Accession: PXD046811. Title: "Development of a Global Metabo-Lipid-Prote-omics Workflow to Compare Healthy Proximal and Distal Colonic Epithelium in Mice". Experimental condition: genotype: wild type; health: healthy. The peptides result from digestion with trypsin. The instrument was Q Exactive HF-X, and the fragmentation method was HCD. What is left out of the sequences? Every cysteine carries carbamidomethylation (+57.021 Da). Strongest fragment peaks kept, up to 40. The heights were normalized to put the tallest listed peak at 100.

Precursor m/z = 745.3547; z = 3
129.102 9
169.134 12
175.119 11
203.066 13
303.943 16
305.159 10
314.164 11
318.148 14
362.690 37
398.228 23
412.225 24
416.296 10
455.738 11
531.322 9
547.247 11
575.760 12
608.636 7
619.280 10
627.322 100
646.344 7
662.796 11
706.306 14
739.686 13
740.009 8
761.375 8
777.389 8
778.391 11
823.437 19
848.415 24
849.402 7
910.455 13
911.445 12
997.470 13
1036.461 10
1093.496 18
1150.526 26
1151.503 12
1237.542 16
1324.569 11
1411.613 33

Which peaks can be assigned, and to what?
{"175.12": "y1 +R", "416.30": "y3 +KI", "531.32": "y4 +D", "646.34": "y5 +D", "761.38": "y6 +D", "848.42": "y7 +S", "1036.46": "y9 +GM", "1093.50": "y10 +G", "547.25": "y10^2", "1150.53": "y11 +G", "575.76": "y11^2", "1237.54": "y12 +S", "619.28": "y12^2", "1324.57": "y13 +S", "662.80": "y13^2", "1411.61": "y14 +S", "706.31": "y14^2", "412.23": "b4", "627.32": "b6 +TN", "314.16": "b6^2", "362.69": "b7^2 +P", "823.44": "b8 +V", "455.74": "b9^2 +S", "305.16": "b6-H2O^2", "739.69": "prec-NH3^3", "203.07": "int. SD"}

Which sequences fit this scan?
#1 RSPATNPVSSSGGGMSDDDKIR | 99%

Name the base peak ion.
The peak at m/z 627.322 is assigned to b6, which represents the first 6 residues (RSPATN), charge 1+.